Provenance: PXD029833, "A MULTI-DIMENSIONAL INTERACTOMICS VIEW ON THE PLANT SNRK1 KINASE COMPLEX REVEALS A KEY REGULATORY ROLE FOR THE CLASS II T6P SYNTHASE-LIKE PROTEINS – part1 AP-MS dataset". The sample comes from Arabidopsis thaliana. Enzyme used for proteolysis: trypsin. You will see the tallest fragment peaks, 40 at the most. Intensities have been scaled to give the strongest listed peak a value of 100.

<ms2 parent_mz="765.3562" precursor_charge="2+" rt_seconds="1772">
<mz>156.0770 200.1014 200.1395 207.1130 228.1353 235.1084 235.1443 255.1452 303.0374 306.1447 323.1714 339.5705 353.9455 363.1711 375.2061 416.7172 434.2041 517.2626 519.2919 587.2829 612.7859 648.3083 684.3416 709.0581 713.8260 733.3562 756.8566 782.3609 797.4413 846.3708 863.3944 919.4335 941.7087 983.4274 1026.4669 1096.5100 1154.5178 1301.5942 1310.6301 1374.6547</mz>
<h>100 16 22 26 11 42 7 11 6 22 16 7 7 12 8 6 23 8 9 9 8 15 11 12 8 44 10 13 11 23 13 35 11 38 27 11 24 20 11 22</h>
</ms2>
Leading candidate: AYAQIHLDDM[Oxidation]TVH (0.99)
Mods: oxidation on M10
Formula: C66H100N18O22S
Mass error: -0.1 ppm
Residues whose order the peaks leave open: A1-Y2, D8-T11
What each peak is: y1 = 156.08; parent-CH4SO^2 = 733.36; b2 = 235.11; y8 = 983.43; y8-CH4SO = 919.43; a2 = 207.11; b4 = 434.20; y7 = 846.37; b3 = 306.14; b12 = 1374.65; int AQ = 200.10; y11^2 = 648.31; b7 = 797.44; y9 = 1096.51; y2 = 255.15; b6 = 684.34; y10^2 = 612.79